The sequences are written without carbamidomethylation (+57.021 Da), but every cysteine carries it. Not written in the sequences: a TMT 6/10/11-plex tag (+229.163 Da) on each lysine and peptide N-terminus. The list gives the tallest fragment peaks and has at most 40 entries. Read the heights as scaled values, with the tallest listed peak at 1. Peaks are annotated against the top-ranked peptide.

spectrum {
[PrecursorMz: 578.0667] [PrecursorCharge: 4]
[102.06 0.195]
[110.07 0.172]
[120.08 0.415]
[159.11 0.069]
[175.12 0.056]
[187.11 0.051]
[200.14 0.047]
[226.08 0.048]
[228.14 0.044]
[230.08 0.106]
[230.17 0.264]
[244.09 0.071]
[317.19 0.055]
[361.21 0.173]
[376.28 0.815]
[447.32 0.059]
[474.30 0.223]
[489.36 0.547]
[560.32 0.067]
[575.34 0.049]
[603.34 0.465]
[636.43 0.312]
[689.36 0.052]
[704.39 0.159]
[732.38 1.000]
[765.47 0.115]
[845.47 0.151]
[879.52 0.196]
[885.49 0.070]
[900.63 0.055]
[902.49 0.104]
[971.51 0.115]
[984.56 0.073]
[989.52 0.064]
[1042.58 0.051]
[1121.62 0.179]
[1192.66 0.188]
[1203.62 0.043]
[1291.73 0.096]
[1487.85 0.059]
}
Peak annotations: y1 (376.28), y2 (489.36), y3 (636.43), y4 (765.47), y5 (879.52), y10^2 (704.39), b1 (361.21), b2 (474.30), b3 (603.34), b4 (732.38), b5 (845.47), b6 (902.49), b7 (989.52), b9 (1203.62), b7-18 (971.51), a3 (575.34), int SV-28 (159.11), int SV (187.11), int NI-28 (200.14), int NE-18 (226.08), int NI (228.14), int DN (230.08), int NE (244.09), Imm-E (102.06), Imm-F (120.08), tag ion (230.17)
Top candidate: MLEEIGSVDNINEFIK [0.99]
Modifications: only the fixed ones; Calculated monoisotopic mass: 2308.2390 Da; Mass error: -0.6 ppm; Intensity explained: 83%; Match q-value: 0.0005

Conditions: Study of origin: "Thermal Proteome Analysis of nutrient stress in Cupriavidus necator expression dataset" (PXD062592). The sample originates from Cupriavidus necator H16. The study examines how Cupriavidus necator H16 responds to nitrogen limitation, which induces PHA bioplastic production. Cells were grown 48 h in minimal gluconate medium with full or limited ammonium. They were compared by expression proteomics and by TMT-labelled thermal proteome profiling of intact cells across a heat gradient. Sample details: strain: H16; material: cells. Enzymatic digestion was performed using trypsin. The spectra were recorded on Q Exactive. Peaks come from MaxQuant's processed lists, in which most multiply charged fragments are given as 1+.